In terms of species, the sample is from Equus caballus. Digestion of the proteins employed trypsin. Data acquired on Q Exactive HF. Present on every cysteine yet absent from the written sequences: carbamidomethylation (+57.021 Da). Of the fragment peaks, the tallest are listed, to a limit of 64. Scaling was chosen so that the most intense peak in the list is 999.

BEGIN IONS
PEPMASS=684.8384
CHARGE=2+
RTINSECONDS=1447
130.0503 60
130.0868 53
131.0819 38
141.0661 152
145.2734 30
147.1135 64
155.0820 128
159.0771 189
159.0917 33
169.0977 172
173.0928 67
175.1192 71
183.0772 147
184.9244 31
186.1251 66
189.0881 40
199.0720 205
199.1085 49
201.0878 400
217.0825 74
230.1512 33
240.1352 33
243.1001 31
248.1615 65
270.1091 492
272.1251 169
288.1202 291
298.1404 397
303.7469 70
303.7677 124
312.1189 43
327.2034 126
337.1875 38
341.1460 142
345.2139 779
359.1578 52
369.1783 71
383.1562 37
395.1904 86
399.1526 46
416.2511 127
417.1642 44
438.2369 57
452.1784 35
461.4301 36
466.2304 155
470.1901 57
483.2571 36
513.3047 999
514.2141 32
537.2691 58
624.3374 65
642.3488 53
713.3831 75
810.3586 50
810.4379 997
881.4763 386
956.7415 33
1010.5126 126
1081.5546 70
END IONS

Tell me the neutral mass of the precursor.
Computed: 1367.662 Da. Method: (m/z − 1.00728) × 2.

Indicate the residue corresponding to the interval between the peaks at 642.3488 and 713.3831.
The two peaks differ by 71.0343; this matches alanine (A), residue mass 71.0371.

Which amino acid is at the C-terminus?
It is lysine (K).

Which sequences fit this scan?
ASEAEAPAEPAPTK
Match probability: 0.99

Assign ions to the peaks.
y1-NH3+ at 130.09; a2+ at 131.08; b2-H2O+ at 141.07; y1+ at 147.11; b2+ at 159.08; int(AP) at 169.10; int(EA-CO) at 173.09; int(EA-H2O) at 183.08; int(SE-CO) at 189.09; int(SE-H2O) at 199.07; int(PT) at 199.11; int(EA) at 201.09; int(SE) at 217.08; y2-H2O+ at 230.15; int(APA) at 240.14; y2+ at 248.16; b3-H2O+ at 270.11; int(AEA) at 272.13; b3+ at 288.12; int(EAP) at 298.14; y3-H2O+ at 327.20; b4-H2O+ at 341.15; y3+ at 345.21; b4+ at 359.16; int(AEAP) at 369.18; y4+ at 416.25; int(SEAE) at 417.16; int(PAEPA) at 466.23; b5-H2O+ at 470.19; y5+ at 513.30; y6-H2O+ at 624.34; y6+ at 642.35; y7+ at 713.38; y8+ at 810.44; y9+ at 881.48; y10+ at 1010.51; y11+ at 1081.55

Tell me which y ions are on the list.
y1, y2, y3, y4, y5, y6, y7, y8, y9, y10 and y11.

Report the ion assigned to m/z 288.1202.
m/z 288.1202 is assigned as b3+, that is, the first 3 residues (ASE), charge 1+.

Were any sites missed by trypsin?
No site was missed.

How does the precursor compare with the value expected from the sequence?
Error in ppm: +3.9 (calculated m/z 684.8357).